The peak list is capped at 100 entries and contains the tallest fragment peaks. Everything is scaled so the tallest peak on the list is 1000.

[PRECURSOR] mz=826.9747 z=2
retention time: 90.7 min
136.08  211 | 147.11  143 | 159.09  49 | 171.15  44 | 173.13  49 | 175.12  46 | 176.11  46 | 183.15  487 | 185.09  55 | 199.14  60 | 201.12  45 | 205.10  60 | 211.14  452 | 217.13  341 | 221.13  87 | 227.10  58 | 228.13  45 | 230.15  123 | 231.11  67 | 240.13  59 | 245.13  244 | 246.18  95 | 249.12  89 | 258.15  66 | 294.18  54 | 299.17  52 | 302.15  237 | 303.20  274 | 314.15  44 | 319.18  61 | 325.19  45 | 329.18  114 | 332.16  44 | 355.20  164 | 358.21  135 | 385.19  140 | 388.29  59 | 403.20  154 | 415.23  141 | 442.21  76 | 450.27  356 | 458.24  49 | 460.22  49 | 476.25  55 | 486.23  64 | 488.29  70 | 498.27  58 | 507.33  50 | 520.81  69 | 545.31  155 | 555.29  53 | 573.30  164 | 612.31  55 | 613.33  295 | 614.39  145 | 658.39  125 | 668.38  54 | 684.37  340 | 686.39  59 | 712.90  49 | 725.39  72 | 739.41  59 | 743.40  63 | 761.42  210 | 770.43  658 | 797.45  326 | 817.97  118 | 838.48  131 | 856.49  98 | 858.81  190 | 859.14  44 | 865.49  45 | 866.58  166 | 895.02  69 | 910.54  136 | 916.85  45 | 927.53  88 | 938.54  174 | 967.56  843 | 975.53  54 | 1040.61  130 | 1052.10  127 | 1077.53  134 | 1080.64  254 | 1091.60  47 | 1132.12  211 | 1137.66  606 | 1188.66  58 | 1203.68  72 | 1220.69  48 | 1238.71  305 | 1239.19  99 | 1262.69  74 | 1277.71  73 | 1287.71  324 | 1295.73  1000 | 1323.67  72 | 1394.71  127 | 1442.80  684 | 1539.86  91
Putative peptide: LPFGTGLGLLAYFGVK, 99%
Modifications: none
Calculated mass: 1651.9338 Da
Source protein: OCIA domain-containing protein 1 (asrij, Q9W1X9)
Residues: 46-61
Protein's organism: Drosophila melanogaster
Order not fixed by the main ion series: none
Peak identities: y1 (147.11); y2 (246.18); y3 (303.20); y4 (450.27); y5 (613.33); y6 (684.37); y7 (797.45); y8 (910.54); y9 (967.56); y10 (1080.64); y11 (1137.66); y12 (1238.71); y13 (1295.73); y14 (1442.80); y15 (1539.86); y15^2 (770.43); b2 (211.14); b3 (358.21); b4 (415.23); b6 (573.30); b7 (686.39); b8 (743.40); b9 (856.49); b11 (1040.61); b12 (1203.68); y13-H2O (1277.71); y14-H2O^2 (712.90); y15-H2O^2 (761.42); b5-H2O (498.27); b6-H2O (555.29); b7-H2O (668.38); b8-H2O (725.39); b9-H2O (838.48); a2 (183.15); a6 (545.31); a7 (658.39); parent-H2O^2 (817.97); internal-FG (205.10); internal-PF-CO (217.13); internal-GLG (228.13); internal-PF (245.13); internal-PFG (302.15); internal-GTGL (329.18); internal-PFGT (403.20); internal-PFGTG (460.22); imm(Y) (136.08)

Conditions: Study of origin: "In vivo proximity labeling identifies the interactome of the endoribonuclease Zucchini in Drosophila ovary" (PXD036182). The sample is from Drosophila melanogaster. Recorded for this sample: material: ovary; genotype: transgenic Zucchini-TurboID; treatment: bait: Zucchini-TurboID; extract: streptavidin-enriched biotinylated peptides. Enzyme used for proteolysis: trypsin. Spectra were acquired by HCD fragmentation; the instrument was Orbitrap Eclipse.